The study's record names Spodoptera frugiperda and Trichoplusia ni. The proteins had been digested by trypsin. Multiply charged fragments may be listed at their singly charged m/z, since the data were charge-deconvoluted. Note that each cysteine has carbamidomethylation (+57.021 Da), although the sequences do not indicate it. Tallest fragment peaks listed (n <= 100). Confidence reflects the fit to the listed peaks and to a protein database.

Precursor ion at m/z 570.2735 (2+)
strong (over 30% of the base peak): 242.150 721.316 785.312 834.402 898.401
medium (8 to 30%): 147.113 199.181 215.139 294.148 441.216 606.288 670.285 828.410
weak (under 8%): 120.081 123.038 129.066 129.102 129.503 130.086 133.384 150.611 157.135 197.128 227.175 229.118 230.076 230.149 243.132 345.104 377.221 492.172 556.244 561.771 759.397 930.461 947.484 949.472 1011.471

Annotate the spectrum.
147.11 y1 +K
294.15 y2 +M(ox)
441.22 y3 +F
556.24 y4 +D
670.29 y5 +N
785.31 y6 +D
898.40 y7 +L
1011.47 y8 +I
129.07 b2 +GA
242.15 b3 +I
129.10 y1-H2O
130.09 y1-NH3
230.15 y2-CH4SO
377.22 y3-CH4SO
606.29 y5-CH4SO
721.32 y6-CH4SO
834.40 y7-CH4SO
947.48 y8-CH4SO
199.18 internal-IL-CO
227.18 internal-IL
229.12 internal-LD
230.08 internal-DN
345.10 internal-DND
492.17 internal-DNDF
120.08 immonium F

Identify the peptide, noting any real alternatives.
  GAILDNDFM(ox)K - 99%